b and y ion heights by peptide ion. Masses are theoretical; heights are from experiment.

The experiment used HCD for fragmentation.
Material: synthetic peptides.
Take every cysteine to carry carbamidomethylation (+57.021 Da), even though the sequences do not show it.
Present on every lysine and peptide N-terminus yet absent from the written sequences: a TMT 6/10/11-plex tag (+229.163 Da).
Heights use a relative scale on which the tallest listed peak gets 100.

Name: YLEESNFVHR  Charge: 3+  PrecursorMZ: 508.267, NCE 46
156.593;6 "y2²⁺"
175.119;91 "y1"
312.178;32 "y2"
393.234;100 "b1"
411.246;26 "y3"
506.318;56 "b2"
558.315;13 "y4"
635.360;50 "b3"
672.358;7 "y5"
759.390;6 "y6"
764.403;17 "b4"
851.435;6 "b5"
965.478;3 "b6"

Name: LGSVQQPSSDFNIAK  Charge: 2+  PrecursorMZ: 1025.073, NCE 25
343.254;22 "b1"
376.276;40 "y1"
400.276;7 "b2"
447.313;28 "y2"
487.308;12 "b3"
560.397;8 "y3"
586.376;30 "b4"
604.330;2 "y9²⁺"
674.440;8 "y4"
714.435;33 "b5"
821.508;44 "y5"
842.493;100 "b6"
853.949;3 "y14²⁺"
936.535;6 "y6"
939.546;2 "b7"
1110.599;4 "y8"
1113.610;4 "b9"
1207.652;95 "y9"
1228.637;35 "b10"
1335.711;15 "y10"
1375.706;4 "b11"
1463.769;14 "y11"
1489.748;4 "b12"
1562.838;5 "y12"
1602.833;10 "b13"
1649.870;3 "y13"
1673.870;12 "b14"
1706.891;8 "y14"

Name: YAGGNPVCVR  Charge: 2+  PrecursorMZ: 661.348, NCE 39
175.119;90 "y1"
274.187;19 "y2"
372.695;3 "y6²⁺"
393.234;57 "b1"
434.218;10 "y3"
464.271;22 "b2"
521.292;11 "b3"
533.286;2 "y4"
578.314;18 "b4"
630.339;19 "y5"
692.357;100 "b5"
744.382;3 "y6"
789.409;6 "b6"
801.404;4 "y7"
858.425;15 "y8"
888.478;10 "b7"
929.462;24 "y9"
1048.508;4 "b8"

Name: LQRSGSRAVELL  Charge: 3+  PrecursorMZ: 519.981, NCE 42
132.102;100 "y1"
245.186;38 "y2"
314.211;50 "b3²⁺"
343.254;52 "b1"
357.727;5 "b4²⁺"
386.237;57 "b5²⁺"
429.753;19 "b6²⁺"
471.313;29 "b2"
507.804;12 "b7²⁺"
543.323;10 "b8²⁺"
544.315;7 "y10²⁺"
592.857;10 "b9²⁺"
608.344;14 "y11²⁺"
657.378;31 "b10²⁺"
844.489;12 "y8"
858.500;5 "b6"
931.521;24 "y9"